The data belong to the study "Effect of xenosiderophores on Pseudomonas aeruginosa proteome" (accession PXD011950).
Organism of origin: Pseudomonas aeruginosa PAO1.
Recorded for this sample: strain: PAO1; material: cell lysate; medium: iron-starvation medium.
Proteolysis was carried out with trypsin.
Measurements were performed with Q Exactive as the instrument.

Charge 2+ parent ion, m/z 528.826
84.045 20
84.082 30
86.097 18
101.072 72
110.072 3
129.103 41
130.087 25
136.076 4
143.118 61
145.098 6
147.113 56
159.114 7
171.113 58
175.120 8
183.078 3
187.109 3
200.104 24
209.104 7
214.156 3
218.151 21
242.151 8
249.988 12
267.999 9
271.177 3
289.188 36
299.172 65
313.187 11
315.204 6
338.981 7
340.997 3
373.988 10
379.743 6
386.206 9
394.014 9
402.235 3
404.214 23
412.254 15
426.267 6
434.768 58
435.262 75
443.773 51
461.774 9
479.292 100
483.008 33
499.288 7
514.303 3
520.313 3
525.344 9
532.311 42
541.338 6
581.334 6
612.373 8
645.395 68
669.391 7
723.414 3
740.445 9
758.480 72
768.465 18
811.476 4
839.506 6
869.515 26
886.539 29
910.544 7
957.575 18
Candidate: VAQLLKDAAK [very high, 99%]
Modifications: none
Share of listed intensity explained: 86%
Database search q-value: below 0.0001
Protein match: Small ribosomal subunit protein bS16 (rpsP, Q9HXP9)
Location: 71-80
Matched peaks: 147.113 y1 +K, 218.151 y2 +A, 289.188 y3 +A, 404.214 y4 +D, 532.311 y5 +K, 645.395 y6 +L, 758.480 y7 +L, 379.743 y7^2, 886.539 y8 +Q, 443.773 y8^2, 957.575 y9 +A, 479.292 y9^2, 171.113 b2 +VA, 299.172 b3 +Q, 412.254 b4 +L, 525.344 b5 +L, 768.465 b7 +KD, 839.506 b8 +A, 910.544 b9 +A, 129.103 y1-H2O, 130.087 y1-NH3, 386.206 y4-H2O, 514.303 y5-H2O, 869.515 y8-NH3, 434.768 y8-H2O^2, 435.262 y8-NH3^2, 143.118 a2, 271.177 a3, 520.313 prec-NH3^2, 200.104 int AQ, 214.156 int QL-CO, 242.151 int QL, 313.187 int AQL, 84.045 imm Q-NH3, 84.082 imm K-NH3, 86.097 imm L/I, 101.072 imm Q